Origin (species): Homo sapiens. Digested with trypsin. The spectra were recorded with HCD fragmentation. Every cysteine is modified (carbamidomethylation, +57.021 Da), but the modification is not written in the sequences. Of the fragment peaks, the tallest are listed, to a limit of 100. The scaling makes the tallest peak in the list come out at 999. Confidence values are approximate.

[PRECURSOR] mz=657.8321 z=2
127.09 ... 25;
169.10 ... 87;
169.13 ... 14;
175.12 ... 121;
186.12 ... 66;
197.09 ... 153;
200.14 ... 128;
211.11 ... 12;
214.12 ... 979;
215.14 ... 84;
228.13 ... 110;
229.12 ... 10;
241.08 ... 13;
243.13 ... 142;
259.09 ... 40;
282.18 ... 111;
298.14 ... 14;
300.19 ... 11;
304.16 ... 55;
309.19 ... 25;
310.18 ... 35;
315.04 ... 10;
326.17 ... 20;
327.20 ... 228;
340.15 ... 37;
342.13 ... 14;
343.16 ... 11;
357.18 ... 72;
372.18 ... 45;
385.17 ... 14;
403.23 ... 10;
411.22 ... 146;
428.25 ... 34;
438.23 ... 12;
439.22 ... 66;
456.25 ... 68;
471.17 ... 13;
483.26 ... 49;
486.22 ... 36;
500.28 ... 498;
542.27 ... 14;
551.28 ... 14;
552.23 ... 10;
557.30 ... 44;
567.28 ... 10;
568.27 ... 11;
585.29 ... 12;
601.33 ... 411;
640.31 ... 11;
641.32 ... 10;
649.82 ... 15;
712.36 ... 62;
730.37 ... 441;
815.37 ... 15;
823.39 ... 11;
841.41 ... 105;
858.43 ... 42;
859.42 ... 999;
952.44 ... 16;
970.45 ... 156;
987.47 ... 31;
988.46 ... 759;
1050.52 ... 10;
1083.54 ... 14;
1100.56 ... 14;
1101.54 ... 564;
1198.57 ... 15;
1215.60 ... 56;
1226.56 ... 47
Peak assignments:
175.12: y(1) +R
304.16: y(2) +E
403.23: y(3) +V
500.28: y(4) +P
601.33: y(5) +T
730.37: y(6) +Q(deam)
859.42: y(7) +E
988.46: y(8) +E
1101.54: y(9) +L
551.28: y(9)++
214.12: b(2) +VN
327.20: b(3) +L
456.25: b(4) +E
585.29: b(5) +E
815.37: b(7) +Q(deam)T
483.26: y(4)-NH3
712.36: y(6)-H2O
357.18: y(6)-NH3++
841.41: y(7)-H2O
970.45: y(8)-H2O
486.22: y(8)-NH3++
1083.54: y(9)-H2O
542.27: y(9)-H2O++
1198.57: y(10)-NH3
197.09: b(2)-NH3
309.19: b(3)-H2O
310.18: b(3)-NH3
438.23: b(4)-H2O
439.22: b(4)-NH3
567.28: b(5)-H2O
186.12: a(2)
428.25: a(4)
200.14: internal NL-CO
211.11: internal VE-H2O
215.14: internal LE-CO
228.13: internal NL
229.12: internal VE
241.08: internal EE-H2O
243.13: internal LE
259.09: internal EE
326.17: internal PVE
372.18: internal LEE
Match: VNLEEQ(deam)TPVER
Assignment confidence: firm
Modifications: deamidation on Q6
Precursor error: +2.5 ppm
Source protein: Cytoplasmic tyrosine-protein kinase BMX (BMX, P51813)
Neutral mass: 1313.650 Da
Residues whose order the peaks leave open: V1-N2